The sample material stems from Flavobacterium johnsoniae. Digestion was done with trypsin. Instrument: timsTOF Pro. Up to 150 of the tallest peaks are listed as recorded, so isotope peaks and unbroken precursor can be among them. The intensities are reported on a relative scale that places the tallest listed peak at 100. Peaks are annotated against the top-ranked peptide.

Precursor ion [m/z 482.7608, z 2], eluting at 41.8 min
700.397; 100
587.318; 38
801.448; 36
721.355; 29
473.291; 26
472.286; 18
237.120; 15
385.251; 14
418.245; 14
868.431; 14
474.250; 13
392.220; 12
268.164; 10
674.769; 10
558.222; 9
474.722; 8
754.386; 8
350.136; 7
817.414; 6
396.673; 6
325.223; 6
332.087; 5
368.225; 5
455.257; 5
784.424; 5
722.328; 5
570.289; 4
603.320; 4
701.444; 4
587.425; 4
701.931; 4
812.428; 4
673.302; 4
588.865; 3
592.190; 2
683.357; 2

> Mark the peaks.
a2 237.120; y3-17 368.225; y3 385.251; y7-18^2 392.220; y4-17 455.257; y4 472.286; p-17^2 474.250; y5-17 570.289; y5 587.318; y6-17 683.357; y6 700.397; y7-17 784.424; y7 801.448

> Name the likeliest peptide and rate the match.
YTIDSPIR (confidence 99%)

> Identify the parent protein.
Uncharacterized protein (SAMN05444388_11124, A0A1M5T826), residues 18 to 25.

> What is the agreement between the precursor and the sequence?
Calculation gives m/z 482.7585, hence an error of +4.7 ppm.

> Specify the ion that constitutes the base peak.
m/z 700.397 is due to y6, that is, the last 6 residues (IDSPIR), charge 1+.